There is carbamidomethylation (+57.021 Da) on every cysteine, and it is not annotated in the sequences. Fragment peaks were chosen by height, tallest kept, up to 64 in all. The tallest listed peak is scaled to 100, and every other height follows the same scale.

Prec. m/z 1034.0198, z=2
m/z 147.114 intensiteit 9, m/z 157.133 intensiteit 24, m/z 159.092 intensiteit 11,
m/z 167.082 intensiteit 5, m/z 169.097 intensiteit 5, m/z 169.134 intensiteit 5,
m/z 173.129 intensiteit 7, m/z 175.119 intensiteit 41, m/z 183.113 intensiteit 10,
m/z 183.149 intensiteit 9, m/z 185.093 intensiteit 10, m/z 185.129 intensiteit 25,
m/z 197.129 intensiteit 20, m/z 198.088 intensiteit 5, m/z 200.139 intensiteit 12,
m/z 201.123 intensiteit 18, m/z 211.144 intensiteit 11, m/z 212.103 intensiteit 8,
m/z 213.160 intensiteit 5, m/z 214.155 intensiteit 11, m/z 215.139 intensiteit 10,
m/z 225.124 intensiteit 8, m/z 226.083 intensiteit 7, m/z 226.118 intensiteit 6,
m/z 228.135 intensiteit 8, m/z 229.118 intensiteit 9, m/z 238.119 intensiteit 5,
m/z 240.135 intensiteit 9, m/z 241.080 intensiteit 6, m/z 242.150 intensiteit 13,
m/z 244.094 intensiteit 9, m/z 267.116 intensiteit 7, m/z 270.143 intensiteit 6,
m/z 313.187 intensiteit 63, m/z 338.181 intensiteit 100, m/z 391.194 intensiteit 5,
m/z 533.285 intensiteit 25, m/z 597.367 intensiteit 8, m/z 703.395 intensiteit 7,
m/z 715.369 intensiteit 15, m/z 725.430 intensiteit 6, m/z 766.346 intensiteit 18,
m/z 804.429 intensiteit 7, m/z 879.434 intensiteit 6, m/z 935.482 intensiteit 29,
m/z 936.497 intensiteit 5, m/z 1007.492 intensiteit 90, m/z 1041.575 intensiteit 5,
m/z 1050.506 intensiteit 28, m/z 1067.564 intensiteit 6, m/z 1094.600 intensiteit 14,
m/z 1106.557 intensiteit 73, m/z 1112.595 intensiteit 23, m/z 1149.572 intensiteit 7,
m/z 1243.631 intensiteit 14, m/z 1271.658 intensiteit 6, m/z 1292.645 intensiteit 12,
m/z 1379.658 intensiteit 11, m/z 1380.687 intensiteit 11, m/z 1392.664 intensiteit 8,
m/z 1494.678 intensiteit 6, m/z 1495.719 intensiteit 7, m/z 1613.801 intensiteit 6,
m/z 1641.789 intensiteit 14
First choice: AIQIFDSWVGALNQADYR (prob. 99%)
Mods: none
Formula: C94H139N25O28
Theoretical neutral mass: 2066.0221 Da
Residues the ladder does not order: A1-I2, G10-A11, N13-D16
Peak assignments:
m/z 338.181: y2
m/z 1007.492: y9
m/z 1106.557: y10
m/z 313.187: b3
m/z 175.119: y1
m/z 185.129: b2
m/z 157.133: a2
m/z 766.346: y6
m/z 1641.789: y14
m/z 242.150: IQ internal
m/z 200.139: LN-CO internal
m/z 1292.645: y11
m/z 1379.658: y12
m/z 214.155: IQ-CO internal
m/z 159.092: imm(W)
m/z 228.135: LN internal
m/z 1494.678: y13
m/z 879.434: y7

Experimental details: Sample conditions: organism: Bacillus sp. The sample was digested using trypsin.